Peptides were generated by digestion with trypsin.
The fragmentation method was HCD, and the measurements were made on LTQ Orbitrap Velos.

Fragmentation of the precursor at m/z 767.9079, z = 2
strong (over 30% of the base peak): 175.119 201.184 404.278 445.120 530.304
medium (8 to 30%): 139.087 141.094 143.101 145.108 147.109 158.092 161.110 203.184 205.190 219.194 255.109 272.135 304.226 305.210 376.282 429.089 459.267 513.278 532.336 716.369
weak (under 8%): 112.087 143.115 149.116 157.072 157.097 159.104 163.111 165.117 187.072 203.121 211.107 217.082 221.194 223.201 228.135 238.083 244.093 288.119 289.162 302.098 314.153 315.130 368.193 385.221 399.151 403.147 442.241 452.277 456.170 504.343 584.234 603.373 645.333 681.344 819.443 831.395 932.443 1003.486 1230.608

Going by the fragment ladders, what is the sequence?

The precursor appears at m/z 767.9079 with charge 2+; its neutral mass is 1533.801 Da.

The y ladder begins at 19.018 (water plus a proton) and is read from the C-terminus:
y1 175.119: +156.101 = R
y2 289.162: +114.043 = N
y4 459.267: +170.105 = a gap that could be A + V, or G + L/I
y5 530.304: +71.037 = A
y6 645.333: +115.029 = D
y7 716.369: +71.036 = A
y8 831.395: +115.026 = D
y9 932.443: +101.048 = T
y10 1003.486: +71.043 = A
Going from the last y ion to the whole peptide (MH+): 531.32 = a gap that could be L/I + N, or Q + V, after taking off the terminal +304.21

b ladder as read from the N-terminus, with a proton (1.007) as the base:
b1 404.278: +403.271 = V with the terminal +304.21
b2 532.336: +128.058 = Q
b3 603.373: +71.037 = A
b5 819.443: +216.070 = a gap that could be D + T, or E + S

Partial sequence: [+304.2054]-VQATDADA[170.105]NR.

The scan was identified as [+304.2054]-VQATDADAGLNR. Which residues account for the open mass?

GL weighs 170.106, for the gap of 170.105.
Total: 1533.805 Da calculated, 1533.801 Da from the precursor.

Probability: 99%
Peak annotations:
  112.087 imm R-NH3
  158.092 y1-NH3+
  175.119 y1+
  187.072 DA internal
  217.082 TD internal
  228.135 LN internal
  244.093 DAG internal
  272.135 y2-NH3+
  288.119 ATD internal
  289.162 y2+
  302.098 DAD internal
  305.210 whole tag
  315.130 ADAG internal
  376.282 a1+
  385.221 y3-NH3+
  403.147 TDAD internal
  404.278 b1+
  442.241 y4-NH3+
  459.267 y4+
  504.343 a2+
  513.278 y5-NH3+
  530.304 y5+
  532.336 b2+
  603.373 b3+
  645.333 y6+
  716.369 y7+
  819.443 b5+
  831.395 y8+
  932.443 y9+
  1003.486 y10+